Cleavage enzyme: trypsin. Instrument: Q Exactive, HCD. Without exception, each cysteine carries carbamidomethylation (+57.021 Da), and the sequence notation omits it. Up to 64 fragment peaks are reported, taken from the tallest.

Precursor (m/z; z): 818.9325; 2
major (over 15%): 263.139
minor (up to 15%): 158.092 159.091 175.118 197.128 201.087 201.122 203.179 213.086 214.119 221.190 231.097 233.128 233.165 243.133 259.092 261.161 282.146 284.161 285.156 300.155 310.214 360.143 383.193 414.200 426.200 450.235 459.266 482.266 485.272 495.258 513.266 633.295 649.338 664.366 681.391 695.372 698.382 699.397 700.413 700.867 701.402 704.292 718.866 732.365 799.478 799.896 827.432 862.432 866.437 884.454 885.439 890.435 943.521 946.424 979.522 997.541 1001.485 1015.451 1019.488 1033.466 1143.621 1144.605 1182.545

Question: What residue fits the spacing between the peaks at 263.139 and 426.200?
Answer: They sit 163.061 apart, and that matches tyrosine (Y) (residue mass 163.063).

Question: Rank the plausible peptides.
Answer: EAVNVSLGNLLTYPF 99%

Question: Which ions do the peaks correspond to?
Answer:
263.139 y2
426.200 y3
201.087 b2
300.155 b3
414.200 b4
513.266 b5
884.454 b9
997.541 b10
282.146 b3-H2O
495.258 b5-H2O
695.372 b7-H2O
866.437 b9-H2O
979.522 b10-H2O
485.272 a5
201.122 internal SL
214.119 internal VN
285.156 internal AVN